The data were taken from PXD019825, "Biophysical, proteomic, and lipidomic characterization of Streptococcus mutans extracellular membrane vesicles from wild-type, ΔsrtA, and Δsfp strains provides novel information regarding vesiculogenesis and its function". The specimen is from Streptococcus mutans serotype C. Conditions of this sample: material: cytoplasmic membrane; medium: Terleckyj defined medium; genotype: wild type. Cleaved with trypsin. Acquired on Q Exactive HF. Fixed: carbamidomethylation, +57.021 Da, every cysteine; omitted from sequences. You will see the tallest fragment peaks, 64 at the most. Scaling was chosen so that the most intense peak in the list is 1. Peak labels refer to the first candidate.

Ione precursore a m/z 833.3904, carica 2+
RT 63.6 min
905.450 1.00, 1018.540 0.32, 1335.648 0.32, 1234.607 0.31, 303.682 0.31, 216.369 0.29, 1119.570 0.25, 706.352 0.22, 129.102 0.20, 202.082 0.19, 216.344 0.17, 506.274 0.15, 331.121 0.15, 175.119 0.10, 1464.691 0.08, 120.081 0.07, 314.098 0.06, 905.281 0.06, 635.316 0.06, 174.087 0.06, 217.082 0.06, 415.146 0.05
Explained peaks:
mz,ion
175.12,y1 +R
506.27,y4 +LMS
635.32,y5 +E
706.35,y6 +A
905.45,y8 +AQ
1018.54,y9 +I
1119.57,y10 +T
1234.61,y11 +D
1335.65,y12 +T
1464.69,y13 +E
202.08,b2 +NS
331.12,b3 +E
314.10,b3-NH3
415.15,b4-NH3
174.09,a2
217.08,int(SE)
Best match: NSETDTIAQAELMSR - 99%
Chemical formula: C66H112N20O28S
Calculated mass: 1664.7676 Da
Matched intensity: 75%
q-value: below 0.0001
Taxon: Streptococcus mutans